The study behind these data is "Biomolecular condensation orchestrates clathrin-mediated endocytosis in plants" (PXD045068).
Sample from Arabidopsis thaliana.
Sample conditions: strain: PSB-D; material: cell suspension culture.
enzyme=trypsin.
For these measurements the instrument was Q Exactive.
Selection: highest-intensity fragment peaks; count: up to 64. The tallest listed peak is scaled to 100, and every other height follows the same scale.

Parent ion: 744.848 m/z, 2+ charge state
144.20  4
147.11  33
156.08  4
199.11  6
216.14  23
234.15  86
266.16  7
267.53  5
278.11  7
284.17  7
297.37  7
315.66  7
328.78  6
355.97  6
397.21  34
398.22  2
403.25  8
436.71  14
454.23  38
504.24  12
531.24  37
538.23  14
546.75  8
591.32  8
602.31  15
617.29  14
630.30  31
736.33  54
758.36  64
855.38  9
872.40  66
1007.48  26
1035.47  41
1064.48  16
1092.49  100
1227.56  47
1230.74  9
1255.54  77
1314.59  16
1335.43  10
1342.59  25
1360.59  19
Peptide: RNMEVQNYGYSK (99%)
Modifications: none
Molecular formula: C63H97N19O21S
Theoretical neutral mass: 1487.6827 Da
Cleavages seen: 8 of 11
Precursor neutral mass: 1487.681 Da
Stretches of unproven order: R1-E4
Ion assignments:
144.20  4 "?"
147.11  33 "y1"
156.08  4 "?"
199.11  6 "?"
216.14  23 "y2-H2O"
234.15  86 "y2"
266.16  7 "?"
267.53  5 "?"
278.11  7 "int(NY)"
284.17  7 "?"
297.37  7 "?"
315.66  7 "?"
328.78  6 "?"
355.97  6 "?"
397.21  34 "y3"
398.22  2 "?"
403.25  8 "?"
436.71  14 "b7^2"
454.23  38 "y4"
504.24  12 "?"
531.24  37 "b4"
538.23  14 "b9-NH3^2"
546.75  8 "b9^2"
591.32  8 "?"
602.31  15 "a5"
617.29  14 "y5"
630.30  31 "b5"
736.33  54 "?"
758.36  64 "b6"
855.38  9 "b7-NH3"
872.40  66 "b7"
1007.48  26 "a8"
1035.47  41 "b8"
1064.48  16 "?"
1092.49  100 "b9"
1227.56  47 "?"
1230.74  9 "?"
1255.54  77 "?"
1314.59  16 "y11-H2O"
1335.43  10 "?"
1342.59  25 "b11"
1360.59  19 "?"